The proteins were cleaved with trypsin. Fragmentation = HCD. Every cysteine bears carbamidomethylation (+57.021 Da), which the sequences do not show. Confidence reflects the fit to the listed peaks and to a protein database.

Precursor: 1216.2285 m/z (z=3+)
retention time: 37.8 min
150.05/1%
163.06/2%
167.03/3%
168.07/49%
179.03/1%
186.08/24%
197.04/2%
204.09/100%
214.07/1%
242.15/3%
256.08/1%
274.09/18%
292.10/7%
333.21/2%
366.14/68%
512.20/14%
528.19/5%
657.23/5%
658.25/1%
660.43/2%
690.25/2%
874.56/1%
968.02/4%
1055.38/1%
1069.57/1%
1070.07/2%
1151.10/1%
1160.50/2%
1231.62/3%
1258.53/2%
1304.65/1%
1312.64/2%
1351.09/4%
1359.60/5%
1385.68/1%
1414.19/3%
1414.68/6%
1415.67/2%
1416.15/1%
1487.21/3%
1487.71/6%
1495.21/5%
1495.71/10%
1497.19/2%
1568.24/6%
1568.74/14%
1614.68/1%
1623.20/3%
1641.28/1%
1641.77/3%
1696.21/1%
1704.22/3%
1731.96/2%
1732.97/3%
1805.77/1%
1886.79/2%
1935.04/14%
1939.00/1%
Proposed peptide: LQLSNGNMTLTLLSVK with an N-glycan of about 1915 Da, composition not settled (fairly high)
Precursor neutral mass: 3645.664 Da
Assigned peaks: 168.07 ox HexNAc-2H2O; 186.08 ox HexNAc-H2O; 204.09 ox HexNAc; 242.15 b2; 333.21 y3; 366.14 ox HexHexNAc; 512.20 ox HexHexNAcFuc; 528.19 ox Hex2HexNAc; 660.43 y6; 874.56 y8; 968.02 Y1^2; 1069.57 Y2^2; 1070.07 Y2^2 isotope; 1231.62 Y4^2; 1312.64 Y5^2; 1731.96 Y0; 1732.97 Y0 isotope; 1935.04 Y1